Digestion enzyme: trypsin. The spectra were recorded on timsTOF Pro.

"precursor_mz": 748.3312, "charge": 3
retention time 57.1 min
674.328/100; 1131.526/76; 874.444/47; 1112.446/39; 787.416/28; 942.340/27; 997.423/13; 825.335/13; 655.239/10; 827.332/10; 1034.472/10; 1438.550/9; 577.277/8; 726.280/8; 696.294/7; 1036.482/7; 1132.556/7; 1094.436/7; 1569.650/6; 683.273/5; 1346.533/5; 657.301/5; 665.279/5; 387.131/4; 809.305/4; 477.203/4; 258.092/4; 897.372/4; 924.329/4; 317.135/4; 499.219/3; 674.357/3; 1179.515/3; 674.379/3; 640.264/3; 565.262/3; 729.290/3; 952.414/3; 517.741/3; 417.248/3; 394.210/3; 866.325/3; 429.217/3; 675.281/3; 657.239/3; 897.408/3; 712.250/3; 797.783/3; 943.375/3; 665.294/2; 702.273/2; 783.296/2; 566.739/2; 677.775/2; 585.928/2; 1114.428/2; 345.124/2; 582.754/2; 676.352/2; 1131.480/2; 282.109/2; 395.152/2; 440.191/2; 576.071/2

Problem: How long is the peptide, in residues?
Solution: 19 residues long.

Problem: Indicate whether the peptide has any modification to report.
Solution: Yes - carbamidomethylation on C5, carbamidomethylation on C12 and carbamidomethylation on C16.

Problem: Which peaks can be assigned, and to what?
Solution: 417.248 = y3 +EIR | 577.277 = y4 +C[+57.0215] | 674.328 = y5 +P | 787.416 = y6 +L | 394.210 = y6(2+) | 874.444 = y7 +S | 1034.472 = y8 +C[+57.0215] | 517.741 = y8(2+) | 1131.526 = y9 +P | 696.294 = b6 | 825.335 = b7 +E | 997.423 = b9 +AT | 499.219 = b9(2+) | 1112.446 = b10 +D | 1569.650 = b14 | 657.301 = y5-NH3 | 429.217 = y7-NH3(2+) | 665.294 = y11-H2O(2+) | 1094.436 = b10-H2O | 1438.550 = b13-H2O | 258.092 = int PC[+57.0215] | 345.124 = int PC[+57.0215]S | 387.131 = int PC[+57.0215]E | 395.152 = int PHC[+57.0215]

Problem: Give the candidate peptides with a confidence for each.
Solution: GIPHC[+57.0215]MEATDPC[+57.0215]SLPC[+57.0215]EIR (prob. 99%)

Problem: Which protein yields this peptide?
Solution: Uncharacterized protein (A0A8C9ZDH5, Sander lucioperca), residues 123 to 141 (other genes whose proteins hold it: 1).